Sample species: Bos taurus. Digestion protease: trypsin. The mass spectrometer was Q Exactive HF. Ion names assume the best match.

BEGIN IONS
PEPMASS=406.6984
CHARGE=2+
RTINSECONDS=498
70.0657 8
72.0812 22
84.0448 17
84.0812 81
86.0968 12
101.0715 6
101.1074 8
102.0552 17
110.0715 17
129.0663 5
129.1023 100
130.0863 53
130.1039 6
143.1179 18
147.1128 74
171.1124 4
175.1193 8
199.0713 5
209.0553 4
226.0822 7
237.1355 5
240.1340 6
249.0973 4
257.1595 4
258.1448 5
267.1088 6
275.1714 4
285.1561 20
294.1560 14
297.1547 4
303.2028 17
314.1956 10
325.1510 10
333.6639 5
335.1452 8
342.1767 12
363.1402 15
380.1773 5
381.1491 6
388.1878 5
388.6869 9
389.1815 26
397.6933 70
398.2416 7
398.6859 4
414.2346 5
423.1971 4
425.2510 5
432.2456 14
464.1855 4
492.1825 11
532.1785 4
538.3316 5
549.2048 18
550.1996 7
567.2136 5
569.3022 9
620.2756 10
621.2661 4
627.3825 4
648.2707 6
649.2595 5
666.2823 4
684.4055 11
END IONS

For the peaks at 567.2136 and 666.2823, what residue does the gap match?
The gap comes to 99.0687. The residue that fits is valine (V), residue mass 99.0684.

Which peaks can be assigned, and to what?
147.1128 is y1 +K; 303.2028 is y3 +GV; 432.2456 is y4 +E; 569.3022 is y5 +H; 285.1561 is y5^2; 342.1767 is y6^2 +N; 381.1491 is b3 +ENH; 567.2136 is b5 +EG; 666.2823 is b6 +V; 129.1023 is y1-H2O; 130.0863 is y1-NH3; 414.2346 is y4-H2O; 333.6639 is y6-NH3^2; 226.0822 is b2-H2O; 363.1402 is b3-H2O; 492.1825 is b4-H2O; 549.2048 is b5-H2O; 648.2707 is b6-H2O; 649.2595 is b6-NH3; 102.0552 is a1; 397.6933 is prec-H2O^2; 249.0973 is int HE-H2O; 267.1088 is int HE; 423.1971 is int HEGV; 72.0812 is imm V; 84.0448 is imm E-H2O; 84.0812 is imm K-NH3; 101.1074 is imm K; 110.0715 is imm H; 130.1039 is y1-H2O isotope

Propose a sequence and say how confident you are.
ENHEGVK
Certainty: high, 99%
Not ruled out: -

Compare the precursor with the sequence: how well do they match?
We calculate m/z 406.6985, so the error is -0.2 ppm.

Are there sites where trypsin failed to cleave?
Zero missed sites.